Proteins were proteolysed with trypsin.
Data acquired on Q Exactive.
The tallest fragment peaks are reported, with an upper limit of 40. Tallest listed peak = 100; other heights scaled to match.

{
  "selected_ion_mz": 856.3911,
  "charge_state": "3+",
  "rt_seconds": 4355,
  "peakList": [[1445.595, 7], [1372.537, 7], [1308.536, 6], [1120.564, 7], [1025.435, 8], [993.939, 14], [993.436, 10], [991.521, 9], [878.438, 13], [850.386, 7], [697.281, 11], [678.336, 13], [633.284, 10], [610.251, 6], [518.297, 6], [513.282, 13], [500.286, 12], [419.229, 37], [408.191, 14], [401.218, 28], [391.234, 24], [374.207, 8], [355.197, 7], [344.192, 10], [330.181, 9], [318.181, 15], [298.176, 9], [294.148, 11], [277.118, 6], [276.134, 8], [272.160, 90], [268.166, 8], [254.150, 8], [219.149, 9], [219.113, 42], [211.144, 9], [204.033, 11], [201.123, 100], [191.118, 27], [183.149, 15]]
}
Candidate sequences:
1) TVAFVPISGWHGDNM[Oxidation]LESSDNM[Oxidation]K (fairly high)
Molecular formula: C110H167N29O38S2 | Theoretical neutral mass: 2566.1468 Da | Intensity explained: 85% | Backbone bonds with an ion: 9 of 22 | Order not shown by the fragments: T1-V2, P6-H11, G12-E17, S19-D20, M22-K23
Peak labels: {"183.149": "internal-PI-CO", "191.118": "internal-AF-CO", "201.123": "b2", "211.144": "internal-PI", "219.113": "internal-AF", "254.150": "b3-H2O", "272.160": "b3", "277.118": "y2-NH3", "294.148": "y2", "298.176": "internal-PIS", "318.181": "internal-VAF", "344.192": "y3-CH4SO", "355.197": "internal-PISG", "391.234": "a4", "401.218": "b4-H2O", "408.191": "y3", "419.229": "b4", "500.286": "b5-H2O", "518.297": "b5", "610.251": "y5", "633.284": "y6-CH4SO", "678.336": "internal-PISGWH", "697.281": "y6", "850.386": "precursor-H2O+++", "993.436": "y18-CH4SO++", "993.939": "y18-CH4SO++ M+1", "1025.435": "y18++", "1308.536": "y12-CH4SO", "1372.537": "y12", "1445.595": "y13-CH4SO"}